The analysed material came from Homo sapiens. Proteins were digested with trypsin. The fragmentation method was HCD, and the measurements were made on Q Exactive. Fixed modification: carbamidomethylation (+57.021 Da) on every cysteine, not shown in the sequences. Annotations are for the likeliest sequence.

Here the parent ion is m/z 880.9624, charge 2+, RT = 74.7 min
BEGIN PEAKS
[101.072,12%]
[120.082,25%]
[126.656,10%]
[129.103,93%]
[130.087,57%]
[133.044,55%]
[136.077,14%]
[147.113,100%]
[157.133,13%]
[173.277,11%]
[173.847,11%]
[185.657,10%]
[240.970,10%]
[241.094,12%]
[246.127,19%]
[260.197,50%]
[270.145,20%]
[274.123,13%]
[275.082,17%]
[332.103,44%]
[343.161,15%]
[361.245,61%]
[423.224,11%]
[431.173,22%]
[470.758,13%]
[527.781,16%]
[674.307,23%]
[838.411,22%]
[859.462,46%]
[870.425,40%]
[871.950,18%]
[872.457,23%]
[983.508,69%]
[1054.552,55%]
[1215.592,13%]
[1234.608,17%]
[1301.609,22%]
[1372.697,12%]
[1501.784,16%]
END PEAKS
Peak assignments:
* 147.113 = y1 +K
* 260.197 = y2 +I
* 361.245 = y3 +T
* 275.082 = b2 +(+43.01)-AC
* 332.103 = b3 +G
* 431.173 = b4 +V
* 674.307 = b6 +SR
* 870.425 = b8 +PV
* 983.508 = b9 +I
* 1054.552 = b10 +A
* 527.781 = b10++
* 1301.609 = b12 +CS
* 129.103 = y1-H2O
* 130.087 = y1-NH3
* 871.950 = prec-H2O++
* 872.457 = prec-NH3++
* 133.044 = C(cam) immonium
Top candidate: (+43.01)-ACGVSRPVIACSVTIK (90%)
Modifications: carbamylation on the N-terminus | Calculated monoisotopic mass: 1759.9073 Da | Precursor mass error: +1.7 ppm | Explained intensity: 69% | Order taken from the database: A1-C2, S5-R6, P7-V8, C11-S12